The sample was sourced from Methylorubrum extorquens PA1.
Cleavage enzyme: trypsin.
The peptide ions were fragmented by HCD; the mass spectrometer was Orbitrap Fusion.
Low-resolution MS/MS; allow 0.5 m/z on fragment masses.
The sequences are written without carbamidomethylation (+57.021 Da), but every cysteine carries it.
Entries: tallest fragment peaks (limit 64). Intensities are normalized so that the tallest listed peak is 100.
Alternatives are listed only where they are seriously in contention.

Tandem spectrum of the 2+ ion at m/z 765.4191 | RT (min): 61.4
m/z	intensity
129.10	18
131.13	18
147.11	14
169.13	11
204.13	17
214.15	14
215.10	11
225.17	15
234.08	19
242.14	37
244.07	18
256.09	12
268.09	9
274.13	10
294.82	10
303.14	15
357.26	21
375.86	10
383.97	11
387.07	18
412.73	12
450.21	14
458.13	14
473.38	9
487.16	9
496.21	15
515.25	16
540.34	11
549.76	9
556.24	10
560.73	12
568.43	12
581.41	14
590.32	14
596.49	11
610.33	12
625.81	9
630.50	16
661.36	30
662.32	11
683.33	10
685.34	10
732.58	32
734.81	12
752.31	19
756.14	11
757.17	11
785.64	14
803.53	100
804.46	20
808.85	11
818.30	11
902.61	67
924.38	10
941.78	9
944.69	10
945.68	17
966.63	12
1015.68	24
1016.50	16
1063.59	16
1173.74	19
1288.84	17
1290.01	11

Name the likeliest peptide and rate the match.
IQDSALVAAATLSNR
Assignment confidence: almost certain

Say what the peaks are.
590.32 is y5, 661.36 is y6, 732.58 is y7, 803.53 is y8, 902.61 is y9, 1015.68 is y10, 1173.74 is y12, 1288.84 is y13, 242.14 is b2, 357.26 is b3, 515.25 is b5, 225.17 is b2-NH3, 610.33 is b6-H2O, 214.15 is a2, 662.32 is y6 M+1, 804.46 is y8 M+1, 1016.50 is y10 M+1, 1290.01 is y13 M+1